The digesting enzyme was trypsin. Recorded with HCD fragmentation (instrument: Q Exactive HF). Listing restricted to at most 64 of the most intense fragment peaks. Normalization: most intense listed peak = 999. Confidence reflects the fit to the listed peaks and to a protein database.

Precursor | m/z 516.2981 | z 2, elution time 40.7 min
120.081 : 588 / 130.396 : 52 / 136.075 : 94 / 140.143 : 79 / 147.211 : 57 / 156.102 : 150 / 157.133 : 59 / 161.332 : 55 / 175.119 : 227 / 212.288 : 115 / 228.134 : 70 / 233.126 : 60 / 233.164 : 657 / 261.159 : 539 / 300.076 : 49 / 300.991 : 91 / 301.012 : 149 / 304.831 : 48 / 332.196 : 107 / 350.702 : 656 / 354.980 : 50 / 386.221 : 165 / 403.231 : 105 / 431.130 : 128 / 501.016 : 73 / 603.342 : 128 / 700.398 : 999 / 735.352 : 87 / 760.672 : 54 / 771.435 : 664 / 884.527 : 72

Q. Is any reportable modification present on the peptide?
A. Yes, namely lactylation on K5.

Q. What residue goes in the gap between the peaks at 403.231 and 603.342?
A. A difference of 200.111 is observed; it matches lysine (K) with lactylation, residue mass 200.116.

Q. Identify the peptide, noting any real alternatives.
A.
1. FLAPK[Lactyl]IDR | strong, 90%

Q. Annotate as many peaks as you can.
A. 120.08 imm. F | 175.12 y1 | 233.16 a2 | 261.16 b2 | 332.20 b3 | 350.70 y5 2+ | 386.22 y6 2+ | 403.23 y3 | 603.34 y4 | 700.40 y5 | 771.44 y6 | 884.53 y7

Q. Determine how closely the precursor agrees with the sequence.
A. Calculated m/z: 516.2978; error: +0.5 ppm.

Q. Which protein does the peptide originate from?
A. Twitchin isoform X2 (LOC113201767, A0A9C6X3R7, Frankliniella occidentalis), residues 4758 to 4765 (not unique: other genes encoding it, 1).